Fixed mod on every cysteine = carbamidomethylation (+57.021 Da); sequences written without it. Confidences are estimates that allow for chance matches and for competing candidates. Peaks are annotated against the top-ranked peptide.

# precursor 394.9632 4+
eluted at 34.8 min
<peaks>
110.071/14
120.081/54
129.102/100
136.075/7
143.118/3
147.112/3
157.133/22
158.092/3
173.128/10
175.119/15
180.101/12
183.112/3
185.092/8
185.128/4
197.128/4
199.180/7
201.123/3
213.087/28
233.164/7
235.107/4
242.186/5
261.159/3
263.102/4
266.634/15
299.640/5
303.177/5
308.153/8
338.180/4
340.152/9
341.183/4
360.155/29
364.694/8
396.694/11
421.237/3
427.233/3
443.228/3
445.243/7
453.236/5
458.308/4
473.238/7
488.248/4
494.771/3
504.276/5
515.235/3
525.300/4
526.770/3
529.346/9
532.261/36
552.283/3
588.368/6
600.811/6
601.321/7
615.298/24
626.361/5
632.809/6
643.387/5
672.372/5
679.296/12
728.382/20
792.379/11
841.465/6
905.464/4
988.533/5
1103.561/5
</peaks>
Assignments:
- 175.119: y(1) +R
- 338.180: y(2) +Y
- 532.261: y(4) +HG
- 266.634: y(4) 2+
- 679.296: y(5) +M(+15.99)
- 340.152: y(5) 2+
- 792.379: y(6) +I
- 396.694: y(6) 2+
- 905.464: y(7) +I
- 453.236: y(7) 2+
- 526.770: y(8) 2+ +F
- 632.809: y(10) 2+ +PD
- 185.128: b(2) +AL
- 525.300: b(5) +KPD
- 672.372: b(6) +F
- 158.092: y(1)-NH3
- 515.235: y(4)-NH3
- 615.298: y(5)-CH4SO
- 308.153: y(5)-CH4SO 2+
- 728.382: y(6)-CH4SO
- 364.694: y(6)-CH4SO 2+
- 841.465: y(7)-CH4SO
- 421.237: y(7)-CH4SO 2+
- 988.533: y(8)-CH4SO
- 494.771: y(8)-CH4SO 2+
- 1103.561: y(9)-CH4SO
- 600.811: y(10)-CH4SO 2+
- 197.128: b(4)-NH3 2+
- 157.133: a(2)
- 341.183: int. KPD
- 360.155: int. PDF
- 473.238: int. PDFI
- 488.248: int. KPDF
- 110.071: immonium H
- 120.081: immonium F
- 136.075: immonium Y
Possible identities:
* ALKPDFIIM(+15.99)HGYR | confident, 99%
Chemical formula: C73H113N19O18S
Monoisotopic mass: 1575.8232 Da
Precursor error: +0.3 ppm
Matched intensity: 59%
Source protein: Uncharacterized protein (PHATR_46929, B5Y488)
Residues: 123-135
Organism: Phaeodactylum tricornutum
Measured neutral mass: 1575.824 Da
Residues whose order the peaks leave open: A1-L2, P4-D5, H10-G11

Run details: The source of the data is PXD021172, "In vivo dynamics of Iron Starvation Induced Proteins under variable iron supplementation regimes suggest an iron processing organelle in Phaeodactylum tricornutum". In terms of species, the sample is from Phaeodactylum tricornutum. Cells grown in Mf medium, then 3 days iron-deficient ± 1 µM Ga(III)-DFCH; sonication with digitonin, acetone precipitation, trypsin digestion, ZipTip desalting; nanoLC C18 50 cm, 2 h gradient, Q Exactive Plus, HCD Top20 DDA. Protease: trypsin. What were the spectra measured on? Q Exactive Plus.